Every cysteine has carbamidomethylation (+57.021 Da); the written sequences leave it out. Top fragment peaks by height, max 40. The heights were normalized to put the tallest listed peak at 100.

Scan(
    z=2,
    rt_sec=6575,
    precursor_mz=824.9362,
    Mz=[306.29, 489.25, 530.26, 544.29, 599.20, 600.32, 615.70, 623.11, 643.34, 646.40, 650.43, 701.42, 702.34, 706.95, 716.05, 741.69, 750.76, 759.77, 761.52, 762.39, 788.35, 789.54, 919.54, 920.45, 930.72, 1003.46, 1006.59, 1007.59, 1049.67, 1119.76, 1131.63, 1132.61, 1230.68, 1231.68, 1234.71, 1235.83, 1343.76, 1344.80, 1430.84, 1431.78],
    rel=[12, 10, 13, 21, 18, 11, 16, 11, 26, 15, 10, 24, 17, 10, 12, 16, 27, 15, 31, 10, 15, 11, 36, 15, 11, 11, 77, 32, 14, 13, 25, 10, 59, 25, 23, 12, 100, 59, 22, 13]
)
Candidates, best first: {"VTDVDISSADKVLSSL": "firm, 99%"}
PTMs: none; Molecular formula: C70H121N17O28; Precursor error: +0.7 ppm; Intensity explained: 70%; Cleavages seen: 10 of 15; Protein: Peroxisomal membrane associated protein 20 (pmp20, O14313); Protein positions: 141-156; Observed mass: 1647.858 Da
Ions assigned:
y3+ 306.29
b5+ 530.26
b6+ 643.34
y6+ 646.40
b14++ or y14-H2O++ 716.05
y7+ 761.52
y7+ isotope 762.39
y9+ 919.54
y9+ isotope 920.45
b10+ 1003.46
y10+ 1006.59
y10+ isotope 1007.59
y11+ 1119.76
b11+ 1131.63
b11+ isotope 1132.61
b12+ 1230.68
b12+ isotope 1231.68
y12+ 1234.71
y12+ isotope 1235.83
b13+ 1343.76
b13+ isotope 1344.80
b14+ 1430.84

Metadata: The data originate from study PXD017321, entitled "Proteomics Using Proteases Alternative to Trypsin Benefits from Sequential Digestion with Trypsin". The sample is from Schizosaccharomyces pombe OY26. The study compares proteases alternative to trypsin (elastase, AspN, GluC, chymotrypsin, proteinase K), alone or in sequential digestion with trypsin, for protein identification and sequence coverage in fission yeast whole cell lysates. The runs deposited here are replicate digests of one lysate with AspN or GluC. Conditions of this sample: strain: oy26; material: whole cell lysate; extract: in-gel digest with GluC. Proteins were proteolysed with Glu-C. Instrument = LTQ Orbitrap Elite; fragmentation = CID. MS2 resolution: low (0.5 m/z tolerance).